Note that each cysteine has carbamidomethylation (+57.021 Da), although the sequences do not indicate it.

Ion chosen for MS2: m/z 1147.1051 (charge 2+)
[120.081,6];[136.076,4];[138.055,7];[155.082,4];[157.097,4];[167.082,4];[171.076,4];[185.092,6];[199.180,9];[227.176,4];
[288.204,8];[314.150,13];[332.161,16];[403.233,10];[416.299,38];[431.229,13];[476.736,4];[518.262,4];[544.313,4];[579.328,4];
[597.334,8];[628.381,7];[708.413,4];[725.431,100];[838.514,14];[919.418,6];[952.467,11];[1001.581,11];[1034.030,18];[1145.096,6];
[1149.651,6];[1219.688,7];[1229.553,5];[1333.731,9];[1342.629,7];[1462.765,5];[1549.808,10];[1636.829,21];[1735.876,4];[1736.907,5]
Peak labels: 416.299: y3 +LRK, 628.381: y5 +PD, 725.431: y6 +P, 838.514: y7 +L, 1001.581: y8 +Y, 1219.688: y10 +AF, 1333.731: y11 +N, 1462.765: y12 +E, 1549.808: y13 +S, 1636.829: y14 +S, 1034.030: y18²⁺, 227.176: b2 +LL, 708.413: y6-NH3, 199.180: a2, 157.097: PS-CO internal, 167.082: PS-H2O internal, 185.092: PS internal, 314.150: PSF-H2O internal, 332.161: PSF internal, 431.229: PSFV internal, 518.262: PSFVS internal, 579.328: PPDLR internal, 120.081: Imm-F, 136.076: Imm-Y
Rank 1: LLPSFVSSENAFYLPPDLRK (90%)
Mods: none; Chemical formula: C108H165N25O30; Monoisotopic mass: 2292.2154 Da; Precursor error: -8.6 ppm; Intensity explained: 77%; Bond coverage: 11 of 19; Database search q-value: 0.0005; Protein match: Collagen alpha-3(VI) chain (Col6a3, E9PWQ3); Residues: 2812-2831; Taxon: Mus musculus; Observed mass: 2292.196 Da; Order not shown by the fragments: P3-V6, A11-F12, P16-D17, L18-K20

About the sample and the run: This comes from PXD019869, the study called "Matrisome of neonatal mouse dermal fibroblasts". The specimen is from Mus musculus. Conditions of this sample: material: extracellular matrix deposited by neonatal dermal fibroblasts; genotype: wild type; extract: decellularized matrix, urea solubilized, deglycosylated, Lys-C/trypsin digest. Peptides were generated by digestion with trypsin. The data come from LTQ Orbitrap Velos.